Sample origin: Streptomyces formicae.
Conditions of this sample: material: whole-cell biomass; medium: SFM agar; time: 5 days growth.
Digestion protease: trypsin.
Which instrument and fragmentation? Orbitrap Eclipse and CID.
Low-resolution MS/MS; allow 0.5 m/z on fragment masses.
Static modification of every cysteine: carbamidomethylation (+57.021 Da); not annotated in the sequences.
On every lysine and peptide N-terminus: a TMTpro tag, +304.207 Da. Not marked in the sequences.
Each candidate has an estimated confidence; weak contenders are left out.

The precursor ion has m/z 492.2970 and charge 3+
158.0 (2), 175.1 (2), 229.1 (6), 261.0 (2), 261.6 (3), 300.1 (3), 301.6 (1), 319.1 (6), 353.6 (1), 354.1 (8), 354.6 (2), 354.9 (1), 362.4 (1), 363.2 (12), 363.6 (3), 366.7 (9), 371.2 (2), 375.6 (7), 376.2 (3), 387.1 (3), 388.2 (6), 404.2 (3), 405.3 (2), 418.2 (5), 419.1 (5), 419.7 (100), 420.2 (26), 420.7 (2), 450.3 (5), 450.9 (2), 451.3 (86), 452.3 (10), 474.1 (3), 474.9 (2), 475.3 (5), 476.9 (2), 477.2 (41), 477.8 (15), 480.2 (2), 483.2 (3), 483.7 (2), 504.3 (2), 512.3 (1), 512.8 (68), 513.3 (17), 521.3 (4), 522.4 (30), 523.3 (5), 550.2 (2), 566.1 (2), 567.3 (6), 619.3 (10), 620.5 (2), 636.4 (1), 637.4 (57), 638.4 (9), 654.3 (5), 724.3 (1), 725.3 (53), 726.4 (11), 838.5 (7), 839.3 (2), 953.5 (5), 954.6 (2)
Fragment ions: 451.3 [y1 +K] | 522.4 [y2 +A] | 637.4 [y3 +D] | 404.2 [b1 +V] | 567.3 [b2 +Y] | 654.3 [b3 +S] | 725.3 [b4 +A] | 363.2 [b4²⁺] | 838.5 [b5 +I] | 419.7 [b5²⁺] | 953.5 [b6 +D] | 477.2 [b6²⁺] | 512.8 [b7²⁺ +A] | 619.3 [y3-H2O] | 366.7 [y4-H2O²⁺] | 354.1 [b4-H2O²⁺] | 452.3 [y1 13C] | 523.3 [y2 13C] | 620.5 [y3-H2O 13C] | 638.4 [y3 13C] | 726.4 [b4 13C] | 839.3 [b5 13C] | 954.6 [b6 13C]
Interpretation: VYSAIDAK (0.99)
Modified residues: only the fixed ones; Monoisotopic mass: 1473.8688 Da; Cleavages seen: 7 of 7; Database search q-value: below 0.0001; From protein: triacylglycerol lipase (KY5_1594c, A0A291Q4U8); Organism: Streptomyces formicae; Measured neutral mass: 1473.869 Da; Stretches of unproven order: none